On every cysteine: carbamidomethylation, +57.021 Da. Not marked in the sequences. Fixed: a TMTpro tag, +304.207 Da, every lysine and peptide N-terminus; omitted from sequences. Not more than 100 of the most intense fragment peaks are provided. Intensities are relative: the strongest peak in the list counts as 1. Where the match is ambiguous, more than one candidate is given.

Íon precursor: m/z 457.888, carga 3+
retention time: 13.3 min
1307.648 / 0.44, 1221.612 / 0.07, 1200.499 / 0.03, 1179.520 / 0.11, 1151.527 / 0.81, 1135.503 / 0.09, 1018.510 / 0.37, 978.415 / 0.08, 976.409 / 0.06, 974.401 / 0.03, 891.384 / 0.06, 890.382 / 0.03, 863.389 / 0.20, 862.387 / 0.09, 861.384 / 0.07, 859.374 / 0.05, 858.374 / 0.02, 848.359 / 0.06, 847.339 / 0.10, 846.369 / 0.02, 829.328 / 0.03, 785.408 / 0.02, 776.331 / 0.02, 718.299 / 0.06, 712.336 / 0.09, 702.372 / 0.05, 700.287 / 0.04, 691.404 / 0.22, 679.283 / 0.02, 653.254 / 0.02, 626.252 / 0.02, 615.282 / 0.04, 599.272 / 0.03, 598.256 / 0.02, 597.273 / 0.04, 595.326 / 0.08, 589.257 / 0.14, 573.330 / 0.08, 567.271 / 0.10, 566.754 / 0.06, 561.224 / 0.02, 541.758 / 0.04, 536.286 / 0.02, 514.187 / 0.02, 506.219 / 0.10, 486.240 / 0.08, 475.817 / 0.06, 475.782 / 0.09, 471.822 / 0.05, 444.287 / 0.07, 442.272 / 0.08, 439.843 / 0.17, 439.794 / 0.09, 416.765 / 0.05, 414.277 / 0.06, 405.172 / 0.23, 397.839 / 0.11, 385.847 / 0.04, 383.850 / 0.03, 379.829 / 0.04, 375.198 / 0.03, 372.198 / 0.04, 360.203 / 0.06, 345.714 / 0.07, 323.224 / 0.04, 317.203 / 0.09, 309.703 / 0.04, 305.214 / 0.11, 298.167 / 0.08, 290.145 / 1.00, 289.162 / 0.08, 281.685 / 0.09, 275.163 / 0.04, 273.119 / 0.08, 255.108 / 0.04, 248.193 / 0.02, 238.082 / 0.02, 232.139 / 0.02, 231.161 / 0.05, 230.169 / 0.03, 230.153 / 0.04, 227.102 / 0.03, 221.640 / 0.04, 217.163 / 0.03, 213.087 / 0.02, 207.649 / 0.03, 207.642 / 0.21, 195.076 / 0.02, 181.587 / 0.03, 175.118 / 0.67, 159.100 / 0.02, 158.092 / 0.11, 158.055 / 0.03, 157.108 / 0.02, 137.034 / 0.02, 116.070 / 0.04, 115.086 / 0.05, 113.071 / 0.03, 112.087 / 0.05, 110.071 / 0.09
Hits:
#1 REEM(+15.99)TDDR: confident, 99%
Explained intensity: 41%
Backbone bonds with an ion: 6 of 7
Order not fixed by the main ion series: none
Explained peaks:
112.087  Imm-R-NH3
157.108  y1-H2O
158.092  y1-NH3
175.118  y1
231.161  b1++
273.119  y2-NH3
290.145  y2
305.214  tag ion
360.203  b3++
405.172  y3
506.219  y4
541.758  b6++
573.330  b2-NH3
589.257  y5-CH4SO
599.272  b7++
653.254  y5
691.404  a3
702.372  b3-NH3
718.299  y6-CH4SO
847.339  y7-CH4SO
1018.510  b6-CH4SO
1179.520  b7-H2O

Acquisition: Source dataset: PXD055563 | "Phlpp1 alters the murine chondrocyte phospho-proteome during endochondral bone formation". The biological source of the sample is Mus musculus. The sample: material: chondrocytes; extract: total protein (unenriched); fraction: 03. Enzyme: trypsin. Acquisition was done on Orbitrap Fusion Lumos.